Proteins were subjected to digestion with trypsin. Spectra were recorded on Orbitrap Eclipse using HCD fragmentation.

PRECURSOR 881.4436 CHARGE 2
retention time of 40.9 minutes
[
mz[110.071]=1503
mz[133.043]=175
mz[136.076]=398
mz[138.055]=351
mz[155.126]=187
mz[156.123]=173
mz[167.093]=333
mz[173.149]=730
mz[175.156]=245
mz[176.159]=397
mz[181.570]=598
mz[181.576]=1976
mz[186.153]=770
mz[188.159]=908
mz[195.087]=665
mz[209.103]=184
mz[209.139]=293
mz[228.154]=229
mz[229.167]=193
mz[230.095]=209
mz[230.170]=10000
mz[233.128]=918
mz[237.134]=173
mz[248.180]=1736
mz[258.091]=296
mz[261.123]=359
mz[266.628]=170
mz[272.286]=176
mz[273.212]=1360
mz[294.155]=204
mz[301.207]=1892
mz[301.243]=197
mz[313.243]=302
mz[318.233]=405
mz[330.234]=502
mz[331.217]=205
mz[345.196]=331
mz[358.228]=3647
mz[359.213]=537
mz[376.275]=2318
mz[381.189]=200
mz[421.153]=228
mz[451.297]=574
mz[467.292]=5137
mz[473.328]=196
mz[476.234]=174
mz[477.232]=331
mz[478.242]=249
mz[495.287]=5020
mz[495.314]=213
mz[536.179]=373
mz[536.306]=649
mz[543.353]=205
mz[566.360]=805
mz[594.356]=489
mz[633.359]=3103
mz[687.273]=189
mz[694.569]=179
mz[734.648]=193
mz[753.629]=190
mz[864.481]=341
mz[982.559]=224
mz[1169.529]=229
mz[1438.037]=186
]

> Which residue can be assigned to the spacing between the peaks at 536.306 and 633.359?
The observed gap, 97.053, agrees with the residue mass of proline (P), 97.053.

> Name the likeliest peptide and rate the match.
(tmt)-AGHVPYC(cam)DPC(cam)K(tmt)
Estimated confidence: 98%
Competing matches: nothing close

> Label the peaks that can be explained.
376.275,y1
536.306,y2
633.359,y3
301.207,b1
358.228,b2
495.287,b3
594.356,b4
273.212,a1
330.234,a2
467.292,a3
566.360,a4
167.093,int(GH-CO)
195.087,int(GH)
209.139,int(HV-CO)
230.095,int(PC(cam)-CO)
233.128,int(PY-CO)
237.134,int(HV)
258.091,int(PC(cam))
261.123,int(PY)
294.155,int(GHV)
421.153,int(PYC(cam))
536.179,int(PYC(cam)D)
110.071,immonium H
133.043,immonium C(cam)
136.076,immonium Y
230.170,cleaved tag

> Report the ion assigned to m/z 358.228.
m/z 358.228, ion b2, the first 2 residues (AG), charge 1+.

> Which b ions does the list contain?
b1, b2, b3 and b4.